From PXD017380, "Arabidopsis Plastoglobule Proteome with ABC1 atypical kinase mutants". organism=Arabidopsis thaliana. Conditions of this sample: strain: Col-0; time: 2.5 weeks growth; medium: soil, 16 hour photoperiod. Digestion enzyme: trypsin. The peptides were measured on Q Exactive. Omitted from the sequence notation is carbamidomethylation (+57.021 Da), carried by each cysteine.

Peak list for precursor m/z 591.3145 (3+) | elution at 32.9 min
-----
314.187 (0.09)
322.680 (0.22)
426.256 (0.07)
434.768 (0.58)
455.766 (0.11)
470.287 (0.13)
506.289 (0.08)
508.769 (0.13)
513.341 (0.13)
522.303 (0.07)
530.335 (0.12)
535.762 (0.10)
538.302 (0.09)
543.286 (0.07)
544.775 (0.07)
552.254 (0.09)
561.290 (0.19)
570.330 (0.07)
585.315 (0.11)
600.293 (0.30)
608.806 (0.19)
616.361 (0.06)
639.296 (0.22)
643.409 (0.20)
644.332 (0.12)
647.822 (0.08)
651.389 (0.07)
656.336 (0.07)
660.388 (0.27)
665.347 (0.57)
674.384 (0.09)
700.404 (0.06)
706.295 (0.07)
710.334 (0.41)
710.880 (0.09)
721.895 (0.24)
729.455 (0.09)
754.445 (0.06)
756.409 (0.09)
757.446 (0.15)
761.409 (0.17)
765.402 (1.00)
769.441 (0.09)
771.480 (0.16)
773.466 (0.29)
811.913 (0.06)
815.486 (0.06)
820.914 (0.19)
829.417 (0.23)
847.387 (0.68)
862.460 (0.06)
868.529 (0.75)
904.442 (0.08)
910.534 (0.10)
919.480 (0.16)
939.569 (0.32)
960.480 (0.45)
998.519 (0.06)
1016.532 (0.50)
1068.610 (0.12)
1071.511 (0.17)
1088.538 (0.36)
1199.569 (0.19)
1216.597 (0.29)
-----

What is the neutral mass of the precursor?
Subtract 1.00728 from the m/z and multiply the result by 3: 1770.922 Da.

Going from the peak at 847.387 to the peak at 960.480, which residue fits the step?
The spacing of 113.093 matches leucine or isoleucine (L/I), whose residue mass is 113.084.

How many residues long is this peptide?
17 amino acid residues.

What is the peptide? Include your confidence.
LESLLQQLHASSSSSGK [99%]

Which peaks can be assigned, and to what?
- y6, 552.25
- y7, 639.30
- y8, 710.33
- y9, 847.39
- y10, 960.48
- y11, 1088.54
- y11(2+), 544.78
- y12, 1216.60
- y12(2+), 608.81
- y13(2+), 665.35
- y14(2+), 721.90
- y15(2+), 765.40
- y11-NH3, 1071.51
- y11-H2O(2+), 535.76
- y12-NH3, 1199.57
- y12-NH3(2+), 600.29
- y13-H2O(2+), 656.34
- y15-H2O(2+), 756.41
- y16-H2O(2+), 820.91
- precursor-H2O(3+), 585.32
Probable co-eluting peptide: GITHLFPIQR (2+), giving b5 522.30, y5 660.39, y6 773.47, y7 910.53